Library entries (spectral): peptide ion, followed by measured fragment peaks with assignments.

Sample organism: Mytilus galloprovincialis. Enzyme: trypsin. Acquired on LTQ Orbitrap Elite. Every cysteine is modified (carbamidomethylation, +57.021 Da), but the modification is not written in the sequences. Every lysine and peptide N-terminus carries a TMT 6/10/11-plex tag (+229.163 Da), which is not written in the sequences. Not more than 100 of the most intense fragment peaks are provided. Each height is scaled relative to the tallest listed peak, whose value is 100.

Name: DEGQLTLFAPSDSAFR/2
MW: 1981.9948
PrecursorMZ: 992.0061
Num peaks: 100
109.762 8
124.389 7
136.076 12
158.092 11 y1-NH3
167.173 6
169.061 7
173.784 7
175.119 38 y1
176.264 5
182.259 6
185.092 9
201.060 6
205.481 5
212.978 8
229.628 7
229.778 6
230.171 34 whole tag
238.947 6
239.154 41
243.818 6
250.108 6
251.248 90
253.254 50
253.772 7
253.784 6
255.249 26
255.261 93
257.255 26
259.262 25
259.275 100
270.234 6
273.214 14
284.078 6
300.118 7 internal-PSD
305.161 20 y2-NH3
314.957 6
315.130 7 internal-EGQ
322.187 9 y2
337.895 7
340.775 6
345.197 31 b1
352.552 7
364.317 7
371.168 12
373.960 7
375.381 8
440.177 7
446.246 23 a2
474.241 21 b2
475.315 7
480.257 83 y4
488.242 9
502.051 8
518.233 7
519.021 8
531.262 11 b3
537.514 9
563.505 7
570.248 9
591.075 7
595.047 7
608.391 7
631.324 25 a4
659.319 62 b4
701.316 8
726.956 9
744.411 14 a5
762.343 12 y7-NH3
772.406 26 b5
779.369 21 y7
784.497 7
803.811 9
845.458 13 a6
847.414 8
855.439 29 b6-H2O
873.452 53 b6
889.208 8
894.039 9
897.907 10
924.654 8
925.871 8
949.961 9
970.816 10
986.535 27 b7
997.472 29 y9
1046.251 13
1075.804 10
1097.397 10
1133.608 10 b8
1195.984 10
1202.615 10
1211.602 14 y11
1239.017 11
1403.079 11
1621.790 14 y15-NH3
1638.805 14 y15
1639.821 15 y15 M+1
1826.865 20
1828.870 25
1903.841 13
Posterior probability: 99%

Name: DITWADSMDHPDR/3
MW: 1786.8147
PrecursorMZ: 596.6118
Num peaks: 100
104.053 5 imm M
110.071 100 imm H
120.081 22
132.081 4
136.076 5
141.102 4
143.081 3
158.092 5 y1-NH3
159.092 94 imm W
175.119 46 y1
176.159 3
187.071 6 internal-AD
187.086 7
191.085 5
193.555 2
200.139 6
206.401 2
207.087 8
211.824 2
212.103 19
213.087 5 internal-PD
225.098 4 internal-DH-CO
225.121 2
230.170 21 whole tag
234.123 6
235.082 1
235.119 2 internal-HP
240.097 9
249.123 3
249.162 2
251.248 19
252.109 7
253.093 6 internal-DH
253.254 22
255.248 16
255.261 15
257.255 22
259.261 19
259.274 34
261.468 2
273.119 10 y2-NH3
273.211 4
290.146 7 y2
299.099 2
300.579 3
301.775 3
345.197 37 b1
370.172 16 y3-NH3
375.202 6
376.276 11
381.167 4
387.199 47 y3
398.943 3
406.392 3
429.342 3
430.286 17 a2
458.281 36 b2
473.327 8
489.356 5
510.679 3
515.305 12
515.340 5
516.621 3
524.257 42 y4
531.334 6 a3
541.318 16 b3-H2O
558.198 4
558.321 3
559.329 69 b3
616.351 10
639.283 8 y5
659.393 6
702.248 6
711.379 3
717.412 11 a4
731.387 4
745.406 11 b4
793.427 4
816.444 7 b5
857.353 14 y7
864.016 4
872.487 3
931.470 17 b6
940.498 4
972.380 12 y8
1043.413 7 y9
1054.540 10
1057.358 5
1060.045 4
1109.801 4
1137.975 4
1162.801 4
1227.859 4
1230.492 5
1234.469 4
1472.728 5
1479.435 5
1511.557 5
1553.774 5
1565.442 7
Posterior probability: 99%

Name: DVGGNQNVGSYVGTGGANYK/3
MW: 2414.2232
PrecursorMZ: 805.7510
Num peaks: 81
101.462 10
103.533 8
110.071 11
115.847 8
120.081 12
136.076 34 imm Y
143.118 8
148.092 8
154.672 8
158.017 8
159.499 9
162.456 7
167.057 8
170.396 8
179.720 7
186.087 9
186.123 8
187.944 8
200.204 10
202.785 7
204.134 15
204.711 9
206.519 8
208.269 8
219.783 8
229.488 8
230.170 76 whole tag
233.313 9
249.434 9
253.255 90
259.262 16
259.274 100
273.957 11
278.523 9
325.951 8
332.289 10
343.459 9
351.134 9
361.560 10
376.276 19 y1
392.394 9
412.587 11
457.239 10
467.438 9
483.848 11
501.289 17 b3
501.406 9
539.340 10 y2
558.309 14 b4
562.962 11
574.816 12
591.541 11
597.427 10
598.077 12
623.318 13
644.355 16 a5
653.383 20 y3
672.353 24 b5
724.417 14 y4
725.383 23
726.102 12
767.408 11
781.442 15 y5
796.488 12
800.411 17 b6
811.431 15
832.245 11
839.426 48
860.584 13
914.456 28 b7
921.294 13
996.529 16 y8
1209.676 15
1253.186 15
1378.750 15
1379.585 21
1446.451 21
1465.533 17
1643.228 18
1729.875 18
1843.466 19
Posterior probability: 99%